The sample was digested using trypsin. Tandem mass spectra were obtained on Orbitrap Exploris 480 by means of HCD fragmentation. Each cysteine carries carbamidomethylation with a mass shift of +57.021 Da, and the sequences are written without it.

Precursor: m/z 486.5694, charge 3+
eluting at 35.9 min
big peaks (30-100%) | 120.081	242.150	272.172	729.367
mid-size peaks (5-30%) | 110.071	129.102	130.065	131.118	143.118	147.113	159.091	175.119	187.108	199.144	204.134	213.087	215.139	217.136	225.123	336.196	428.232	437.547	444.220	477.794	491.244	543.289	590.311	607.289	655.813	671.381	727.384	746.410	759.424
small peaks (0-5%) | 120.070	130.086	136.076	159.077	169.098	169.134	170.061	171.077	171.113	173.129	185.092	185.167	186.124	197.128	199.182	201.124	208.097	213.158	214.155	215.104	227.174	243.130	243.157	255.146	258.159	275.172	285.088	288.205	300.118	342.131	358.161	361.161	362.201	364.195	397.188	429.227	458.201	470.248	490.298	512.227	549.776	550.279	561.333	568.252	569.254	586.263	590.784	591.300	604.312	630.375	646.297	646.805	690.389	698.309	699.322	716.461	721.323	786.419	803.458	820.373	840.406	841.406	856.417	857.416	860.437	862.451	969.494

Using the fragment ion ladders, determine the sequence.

Neutral precursor mass: 1456.686 Da, from m/z 486.5694 at charge 3+.

y ions, from the C-terminus, starting at water plus a proton (19.018):
y1 147.113: +128.095 = K
y2 204.134: +57.021 = G
y3 275.172: +71.038 = A
y4 362.201: +87.029 = S
y5 491.244: +129.043 = E
y6 590.311: +99.067 = V
y7 727.384: +137.073 = H
y8 856.417: +129.033 = E
y9 969.494: +113.077 = L/I
Mass difference, last y ion to MH+: 488.20 = a gap (residues unknown)

Together the steps give (488.20 Da)LEHVESAGK, with each open stretch written as its mass. Mass does not tell L from I, so L stands for either.

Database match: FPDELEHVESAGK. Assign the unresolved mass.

488.20 = FPDE (calculated 488.191)
The whole peptide comes to 1456.683 Da, against 1456.686 measured.

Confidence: near certain
Matched peaks: y(1) at 147.113; y(2) at 204.134; y(3) at 275.172; y(4) at 362.201; y(5) at 491.244; y(6) at 590.311; y(7) at 727.384; y(7)++ at 364.195; y(8) at 856.417; y(9) at 969.494; y(10)++ at 549.776; y(11)++ at 607.289; y(12)++ at 655.813; y(12)+++ at 437.547; y(1)-H2O at 129.102; y(1)-NH3 at 130.086; y(2)-H2O at 186.124; y(2)-NH3 at 187.108; y(12)-H2O++ at 646.805; a(2) at 217.136; internal-PDE at 342.131; internal-DEL at 358.161; imm H at 110.071; imm F at 120.081; y(10)++ M+1 at 550.279; y(8) M+1 at 857.416
Apparently also in the isolation window: IQWVGDPR (2+), giving y(1) at 175.119; b(2) at 242.150; y(2) at 272.172; b(3) at 428.232; y(4) at 444.220; y(5) at 543.289; y(6) at 729.367